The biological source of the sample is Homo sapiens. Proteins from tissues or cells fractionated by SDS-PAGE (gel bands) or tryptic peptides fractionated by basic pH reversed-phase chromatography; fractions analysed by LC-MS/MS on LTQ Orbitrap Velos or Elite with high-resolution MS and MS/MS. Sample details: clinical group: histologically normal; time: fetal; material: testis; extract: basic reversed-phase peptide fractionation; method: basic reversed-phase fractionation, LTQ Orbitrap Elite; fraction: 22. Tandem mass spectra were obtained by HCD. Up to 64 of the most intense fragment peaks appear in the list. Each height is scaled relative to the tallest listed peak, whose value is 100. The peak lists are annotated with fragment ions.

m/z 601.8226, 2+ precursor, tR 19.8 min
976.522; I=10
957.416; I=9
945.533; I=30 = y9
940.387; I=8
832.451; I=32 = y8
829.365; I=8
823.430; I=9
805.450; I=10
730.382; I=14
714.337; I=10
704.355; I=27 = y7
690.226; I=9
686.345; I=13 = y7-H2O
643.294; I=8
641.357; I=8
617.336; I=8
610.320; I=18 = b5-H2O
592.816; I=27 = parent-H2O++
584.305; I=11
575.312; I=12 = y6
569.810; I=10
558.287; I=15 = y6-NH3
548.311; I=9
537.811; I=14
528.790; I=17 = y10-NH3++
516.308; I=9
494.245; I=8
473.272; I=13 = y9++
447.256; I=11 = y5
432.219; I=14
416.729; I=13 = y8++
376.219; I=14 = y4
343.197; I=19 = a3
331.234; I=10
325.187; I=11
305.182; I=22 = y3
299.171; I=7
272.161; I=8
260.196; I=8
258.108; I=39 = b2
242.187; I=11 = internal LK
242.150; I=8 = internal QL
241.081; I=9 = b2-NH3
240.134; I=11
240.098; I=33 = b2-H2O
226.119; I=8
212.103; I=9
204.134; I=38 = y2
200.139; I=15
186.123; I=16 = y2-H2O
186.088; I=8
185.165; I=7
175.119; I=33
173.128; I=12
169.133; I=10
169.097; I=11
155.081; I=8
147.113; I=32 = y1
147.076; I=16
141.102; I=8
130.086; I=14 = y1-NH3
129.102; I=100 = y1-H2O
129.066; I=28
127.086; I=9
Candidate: EQLKEQAATGK
Conf.: 99%
Protein's organism: Homo sapiens
Observed mass: 1201.631 Da
Stretches of unproven order: E1-Q2